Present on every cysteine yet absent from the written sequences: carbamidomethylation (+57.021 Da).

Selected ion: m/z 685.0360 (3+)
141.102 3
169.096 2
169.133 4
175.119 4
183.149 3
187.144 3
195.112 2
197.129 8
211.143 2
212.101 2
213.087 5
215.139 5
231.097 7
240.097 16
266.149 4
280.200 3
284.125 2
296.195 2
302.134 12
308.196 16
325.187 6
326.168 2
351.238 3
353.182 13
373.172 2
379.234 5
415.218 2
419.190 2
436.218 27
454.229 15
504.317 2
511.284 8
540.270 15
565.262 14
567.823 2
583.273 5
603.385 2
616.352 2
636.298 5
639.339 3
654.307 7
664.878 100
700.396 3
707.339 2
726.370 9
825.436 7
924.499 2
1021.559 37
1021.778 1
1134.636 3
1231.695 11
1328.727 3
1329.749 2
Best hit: [-17.0265]-QQLTEAAPPLPVVSVPHMR
Assignment confidence: 99%
Runners-up: n/a
Modifications: cyclisation to pyroglutamate on the N-terminus; Molecular formula: C92H149N25O26S; Calculated monoisotopic mass: 2052.0826 Da; Matched intensity: 97%; Bond coverage: 15 of 18; Order taken from the database: Q1-Q2, P16-M18
What each peak is: 141.102 -> AP-28 internal, 169.096 -> AP internal, 169.133 -> PV-28 internal, 175.119 -> y1, 183.149 -> PL-28 internal, 187.144 -> LT-28 internal, 195.112 -> PP internal, 197.129 -> PV internal, 211.143 -> PL internal, 212.101 -> a2, 213.087 -> TE-18 internal, 215.139 -> LT internal, 231.097 -> TE internal, 240.097 -> b2, 266.149 -> APP internal, 284.125 -> TEA-18 internal, 296.195 -> PVV internal, 302.134 -> TEA internal, 308.196 -> PPL internal, 325.187 -> a3, 353.182 -> b3, 373.172 -> TEAA internal, 379.234 -> APPL internal, 415.218 -> LTEA internal, 436.218 -> b4-18, 454.229 -> b4, 504.317 -> PPLPV internal, 511.284 -> y9^2, 540.270 -> y4, 565.262 -> b5-18, 567.823 -> y10^2, 583.273 -> b5, 603.385 -> PPLPVV internal, 616.352 -> y11^2, 636.298 -> b6-18, 639.339 -> y5, 654.307 -> b6, 664.878 -> y12^2, 700.396 -> y13^2, 707.339 -> b7-18, 726.370 -> y6, 825.436 -> y7, 924.499 -> y8, 1021.559 -> y9, 1134.636 -> y10, 1231.695 -> y11

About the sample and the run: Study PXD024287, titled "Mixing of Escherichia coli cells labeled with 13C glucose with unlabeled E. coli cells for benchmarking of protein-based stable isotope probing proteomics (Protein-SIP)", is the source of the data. The analysed material came from Escherichia coli. Sample conditions: strain: K-12; material: cell pellet; medium: M9 minimal medium with glucose. Protein cleavage by trypsin. These are HCD spectra acquired on Q Exactive Plus.